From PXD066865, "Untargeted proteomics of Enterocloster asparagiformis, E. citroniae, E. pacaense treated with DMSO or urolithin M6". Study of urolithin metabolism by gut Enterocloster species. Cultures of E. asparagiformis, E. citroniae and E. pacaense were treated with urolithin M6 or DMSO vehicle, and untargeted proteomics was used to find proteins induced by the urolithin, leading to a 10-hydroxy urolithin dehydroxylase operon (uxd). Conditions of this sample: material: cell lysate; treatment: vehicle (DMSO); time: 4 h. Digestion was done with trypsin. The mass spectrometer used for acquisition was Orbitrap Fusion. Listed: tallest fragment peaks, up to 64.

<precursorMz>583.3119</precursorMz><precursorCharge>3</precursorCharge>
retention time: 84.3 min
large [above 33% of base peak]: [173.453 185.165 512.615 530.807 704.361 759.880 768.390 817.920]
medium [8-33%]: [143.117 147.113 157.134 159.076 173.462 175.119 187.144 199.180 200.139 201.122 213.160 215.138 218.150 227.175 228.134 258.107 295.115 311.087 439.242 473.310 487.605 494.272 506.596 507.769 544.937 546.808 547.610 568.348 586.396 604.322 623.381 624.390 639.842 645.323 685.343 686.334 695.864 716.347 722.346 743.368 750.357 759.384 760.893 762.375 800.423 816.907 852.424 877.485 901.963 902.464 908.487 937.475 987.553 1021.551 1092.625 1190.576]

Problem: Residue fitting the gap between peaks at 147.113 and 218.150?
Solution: Gap of 71.037 observed, consistent with residue mass 71.037 for alanine (A).

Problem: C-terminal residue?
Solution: Lysine (K).

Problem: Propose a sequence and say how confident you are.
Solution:
#1 IVQEADAIYREEIAK | 99%

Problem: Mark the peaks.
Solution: 147.11 = y1+; 185.17 = a2+; 200.14 = y2-H2O+; 201.12 = y2-NH3+; 213.16 = b2+; 218.15 = y2+; 228.13 = internal VQ; 258.11 = internal QE; 546.81 = y9++; 604.32 = y10++; 639.84 = y11++; 704.36 = y12++; 759.38 = y13-H2O++; 759.88 = y13-NH3++; 768.39 = y13++; 817.92 = y14++; 908.49 = y7+

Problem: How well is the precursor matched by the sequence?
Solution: Error in ppm: -0.8 (calculated m/z 583.3123).

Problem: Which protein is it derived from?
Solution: GMP synthase [glutamine-hydrolyzing] (guaA, C0D6D3, [Clostridium] asparagiforme), residues 411 to 425.

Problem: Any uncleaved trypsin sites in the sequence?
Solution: The enzyme failed to cut after R10, giving a count of 1.